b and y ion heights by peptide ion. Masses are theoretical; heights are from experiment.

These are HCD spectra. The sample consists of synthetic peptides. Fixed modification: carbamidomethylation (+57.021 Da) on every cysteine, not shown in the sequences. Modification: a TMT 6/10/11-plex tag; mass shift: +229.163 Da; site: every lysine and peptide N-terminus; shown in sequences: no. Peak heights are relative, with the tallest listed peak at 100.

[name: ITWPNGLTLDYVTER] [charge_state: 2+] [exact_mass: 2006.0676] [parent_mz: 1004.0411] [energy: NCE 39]
# mz	Rel. Int.	assignment
175.119	36	y1
304.162	5	y2
343.254	73	b1
405.209	8	y3
444.302	97	b2
504.278	5	y4
630.381	35	b3
667.341	100	y5
689.354	1	y12(2+)
782.368	7	y6
841.477	5	b5
895.452	4	y7
898.498	7	b6
996.500	6	y8
1011.582	5	b7
1109.584	2	y9
1112.630	3	b8
1166.605	5	y10
1280.648	4	y11
1340.741	5	b10
1377.701	25	y12
1563.780	3	y13
1664.828	3	y14

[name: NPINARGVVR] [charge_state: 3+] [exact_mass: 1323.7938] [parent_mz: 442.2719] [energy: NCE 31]
# mz	Rel. Int.	assignment
175.119	73	y1
274.187	5	y2
293.693	2	y5(2+)
329.211	6	y6(2+)
344.213	100	b1
373.256	3	y3
386.233	2	y7(2+)
430.277	42	y4
441.266	9	b2
448.269	12	b6(2+)
476.780	7	b7(2+)
491.301	55	y9(2+)
526.314	37	b8(2+)
554.350	19	b3
575.848	58	b9(2+)
668.393	13	b4
739.430	6	b5
771.458	3	y7

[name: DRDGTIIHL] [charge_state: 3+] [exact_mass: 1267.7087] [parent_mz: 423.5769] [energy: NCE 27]
# mz	Rel. Int.	assignment
132.102	6	y1
251.153	3	b2(2+)
269.161	11	y2
308.666	3	b3(2+)
345.197	1	b1
382.245	1	y3
387.701	3	b5(2+)
444.243	27	b6(2+)
500.785	100	b7(2+)
569.314	18	b8(2+)
887.478	3	b6
1000.562	2	b7

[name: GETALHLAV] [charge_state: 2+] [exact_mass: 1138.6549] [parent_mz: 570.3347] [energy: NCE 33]
# mz	Rel. Int.	assignment
189.123	3	y2
302.207	1	y3
362.721	2	y7(2+)
416.234	1	b2
419.735	100	b6(2+)
439.266	3	y4
476.277	28	b7(2+)
511.795	19	b8(2+)
517.282	1	b3
588.319	14	b4
701.403	50	b5
838.462	4	b6